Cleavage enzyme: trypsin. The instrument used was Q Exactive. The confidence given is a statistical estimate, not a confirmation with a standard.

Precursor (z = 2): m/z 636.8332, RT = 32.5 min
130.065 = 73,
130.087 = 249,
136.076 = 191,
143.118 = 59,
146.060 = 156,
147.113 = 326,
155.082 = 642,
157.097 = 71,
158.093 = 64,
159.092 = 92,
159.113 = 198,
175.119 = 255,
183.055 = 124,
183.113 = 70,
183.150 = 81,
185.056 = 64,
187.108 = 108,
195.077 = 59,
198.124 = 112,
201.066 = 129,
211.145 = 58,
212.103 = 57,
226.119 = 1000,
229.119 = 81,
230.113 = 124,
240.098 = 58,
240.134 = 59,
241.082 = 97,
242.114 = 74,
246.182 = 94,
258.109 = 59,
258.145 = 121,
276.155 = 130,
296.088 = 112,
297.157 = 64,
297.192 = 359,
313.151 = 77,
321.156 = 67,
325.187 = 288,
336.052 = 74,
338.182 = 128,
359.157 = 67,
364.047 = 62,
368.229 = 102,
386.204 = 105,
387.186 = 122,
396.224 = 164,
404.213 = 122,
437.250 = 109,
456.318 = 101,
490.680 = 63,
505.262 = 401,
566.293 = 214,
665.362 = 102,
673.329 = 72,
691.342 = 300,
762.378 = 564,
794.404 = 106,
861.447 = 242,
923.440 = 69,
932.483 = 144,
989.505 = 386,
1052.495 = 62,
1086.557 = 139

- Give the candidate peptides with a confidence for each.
  #1 VSPGAVAWTQEK, probability 0.99

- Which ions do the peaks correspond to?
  [(147.11, "y1"), (276.16, "y2"), (404.21, "y3"), (505.26, "y4"), (691.34, "y5"), (762.38, "y6"), (861.45, "y7"), (932.48, "y8"), (989.51, "y9"), (1086.56, "y10"), (187.11, "b2"), (130.09, "y1-NH3"), (258.15, "y2-H2O"), (386.20, "y3-H2O"), (387.19, "y3-NH3"), (673.33, "y5-H2O"), (159.11, "a2"), (226.12, "int PGA"), (242.11, "int SPG"), (313.15, "int SPGA"), (325.19, "int PGAV"), (359.16, "int TQE"), (396.22, "int PGAVA"), (159.09, "immonium W")]